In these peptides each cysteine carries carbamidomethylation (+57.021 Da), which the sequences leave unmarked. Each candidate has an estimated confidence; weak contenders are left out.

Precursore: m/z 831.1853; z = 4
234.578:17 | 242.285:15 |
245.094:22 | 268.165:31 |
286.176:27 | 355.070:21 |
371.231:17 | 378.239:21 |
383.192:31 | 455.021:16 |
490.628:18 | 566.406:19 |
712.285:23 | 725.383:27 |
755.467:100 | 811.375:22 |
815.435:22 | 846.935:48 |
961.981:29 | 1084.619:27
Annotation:
755.467 y7
378.239 y7++
1084.619 y10
815.435 y14++
286.176 b3
846.935 b16++
371.231 y3-H2O
268.165 b3-H2O
245.094 int PM[Oxidation]
383.192 int PDK[Acetyl]
Sequences that fit:
  SVVLMSHLGRPDGVPM[Oxidation]PDK[Acetyl]YSLEPVAVELK | 35%
  SVVLM[Oxidation]SHLGRPDGVPMPDK[Acetyl]YSLEPVAVELK | 25%

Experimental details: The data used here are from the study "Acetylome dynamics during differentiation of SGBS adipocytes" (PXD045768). The sample under study is from Homo sapiens. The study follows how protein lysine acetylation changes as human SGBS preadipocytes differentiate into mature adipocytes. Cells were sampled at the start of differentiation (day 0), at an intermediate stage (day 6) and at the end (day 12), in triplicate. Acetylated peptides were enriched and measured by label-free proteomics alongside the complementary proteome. Digestion of the proteins employed trypsin. Measurements were performed with Q Exactive HF as the instrument.